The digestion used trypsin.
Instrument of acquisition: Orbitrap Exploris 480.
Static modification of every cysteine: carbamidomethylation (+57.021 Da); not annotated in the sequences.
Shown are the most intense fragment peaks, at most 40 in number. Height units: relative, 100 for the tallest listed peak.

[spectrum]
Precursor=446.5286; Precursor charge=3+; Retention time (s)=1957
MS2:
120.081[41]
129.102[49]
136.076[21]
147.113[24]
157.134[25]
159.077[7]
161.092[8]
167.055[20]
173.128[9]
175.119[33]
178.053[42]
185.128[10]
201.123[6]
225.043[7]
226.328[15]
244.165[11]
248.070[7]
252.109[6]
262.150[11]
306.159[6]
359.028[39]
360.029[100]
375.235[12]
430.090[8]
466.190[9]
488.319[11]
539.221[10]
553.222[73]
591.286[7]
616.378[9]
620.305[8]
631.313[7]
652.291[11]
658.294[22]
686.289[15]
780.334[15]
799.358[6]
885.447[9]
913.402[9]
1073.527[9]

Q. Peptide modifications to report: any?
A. No, nothing to report.

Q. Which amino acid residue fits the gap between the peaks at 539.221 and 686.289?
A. The gap is 147.068, which matches phenylalanine (F), residue mass 147.068.

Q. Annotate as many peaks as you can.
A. imm. F 120.08; b2 159.08; y1 175.12; y2 306.16; y3 466.19; b5 539.22; y4 553.22; y5 652.29; a6 658.29; b6 686.29; y6 799.36; y7 913.40

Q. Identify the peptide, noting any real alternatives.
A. {"TGEHNFVSCMR": "99%"}

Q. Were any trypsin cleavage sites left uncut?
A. It has none.